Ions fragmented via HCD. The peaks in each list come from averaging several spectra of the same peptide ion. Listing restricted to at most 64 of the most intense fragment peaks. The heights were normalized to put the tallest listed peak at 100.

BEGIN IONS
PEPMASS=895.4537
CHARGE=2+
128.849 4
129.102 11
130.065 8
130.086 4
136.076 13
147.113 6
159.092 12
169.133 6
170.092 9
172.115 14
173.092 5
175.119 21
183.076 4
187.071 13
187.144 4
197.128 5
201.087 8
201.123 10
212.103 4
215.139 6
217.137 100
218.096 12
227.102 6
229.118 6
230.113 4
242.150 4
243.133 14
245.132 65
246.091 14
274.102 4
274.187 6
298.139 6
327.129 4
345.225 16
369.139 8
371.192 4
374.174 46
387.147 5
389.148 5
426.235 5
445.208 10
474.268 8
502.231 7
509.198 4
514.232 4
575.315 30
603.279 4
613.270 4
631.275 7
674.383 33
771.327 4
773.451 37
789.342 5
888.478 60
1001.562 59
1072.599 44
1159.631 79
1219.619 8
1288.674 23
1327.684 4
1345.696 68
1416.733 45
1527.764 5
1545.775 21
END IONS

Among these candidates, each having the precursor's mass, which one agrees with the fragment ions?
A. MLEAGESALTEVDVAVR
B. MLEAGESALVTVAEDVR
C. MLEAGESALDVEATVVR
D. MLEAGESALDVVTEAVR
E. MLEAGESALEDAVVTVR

Which one? D, MLEAGESALDVVTEAVR. A count of matched b and y ions gives 17 for A, 16 for B, 18 for C, 21 for D and 16 for E.

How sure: firm
Fragment ions:
  173.092 int(EA-28)
  175.119 y1
  183.076 int(EA-18)
  187.071 int(GE)
  201.087 int(EA)
  201.123 int(VT)
  215.139 int(LE-28)
  217.137 a2
  229.118 int(LD)
  243.133 int(LE)
  245.132 b2
  274.102 int(GES)
  274.187 y2
  345.225 y3
  371.192 int(LEAG)
  374.174 b3
  387.147 int(EAGE)
  445.208 b4
  474.268 y4
  502.231 b5
  575.315 y5
  603.279 a6
  613.270 b6-18
  631.275 b6
  674.383 y6
  771.327 b8-18
  773.451 y7
  789.342 b8
  888.478 y8
  1001.562 y9
  1072.599 y10
  1159.631 y11
  1288.674 y12
  1327.684 y13-18
  1345.696 y13
  1416.733 y14
  1527.764 y15-18
  1545.775 y15